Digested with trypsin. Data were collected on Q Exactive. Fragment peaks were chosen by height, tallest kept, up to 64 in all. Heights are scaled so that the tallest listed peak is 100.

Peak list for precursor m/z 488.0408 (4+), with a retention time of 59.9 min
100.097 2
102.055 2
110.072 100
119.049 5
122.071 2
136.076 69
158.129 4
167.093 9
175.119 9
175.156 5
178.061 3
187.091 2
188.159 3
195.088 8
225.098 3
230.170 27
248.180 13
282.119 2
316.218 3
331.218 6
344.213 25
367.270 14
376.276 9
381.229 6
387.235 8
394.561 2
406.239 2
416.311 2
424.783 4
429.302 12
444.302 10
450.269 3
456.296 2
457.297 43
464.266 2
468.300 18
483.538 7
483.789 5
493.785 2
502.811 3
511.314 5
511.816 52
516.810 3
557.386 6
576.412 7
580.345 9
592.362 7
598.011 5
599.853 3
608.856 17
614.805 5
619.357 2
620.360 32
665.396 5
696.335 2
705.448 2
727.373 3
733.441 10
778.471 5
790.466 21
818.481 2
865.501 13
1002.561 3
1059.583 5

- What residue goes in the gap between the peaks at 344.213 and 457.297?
  The spacing comes out at 113.084. That corresponds to leucine or isoleucine (L/I), residue mass 113.084.

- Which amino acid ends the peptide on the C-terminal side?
  Lysine [K].

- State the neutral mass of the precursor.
  Multiplying (m/z − 1.00728) by 4 gives a neutral mass of 1948.134 Da.

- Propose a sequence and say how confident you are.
  [TMT6plex]-NLYLGHSSDK[TMT6plex]K[TMT6plex], probability 99%

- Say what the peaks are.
  110.072 is imm H, 136.076 is imm Y, 167.093 is internal-GH-CO, 195.088 is internal-GH, 225.098 is internal-HS, 230.170 is intact tag, 282.119 is internal-GHS, 316.218 is a1, 344.213 is b1, 367.270 is y2(2+), 376.276 is y1, 387.235 is y6(3+), 406.239 is y7(3+), 424.783 is y3(2+), 429.302 is a2, 457.297 is b2, 464.266 is b6(2+), 468.300 is y4(2+), 483.538 is parent-H2O(4+), 483.789 is parent-NH3(4+), 502.811 is y5-H2O(2+), 511.816 is y5(2+), 580.345 is y6(2+), 592.362 is a3, 599.853 is y7-H2O(2+), 608.856 is y7(2+), 620.360 is b3, 665.396 is y8(2+), 705.448 is a4, 733.441 is b4, 790.466 is b5

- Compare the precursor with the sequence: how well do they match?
  The error is -0.5 ppm relative to the theoretical m/z of 488.0410.

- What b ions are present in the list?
  b1, b2, b3, b4, b5 and b6.

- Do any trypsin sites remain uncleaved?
  After K10; 1 in total.

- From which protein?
  Haptoglobin (HP, Q2TBU0), residues 198 to 208.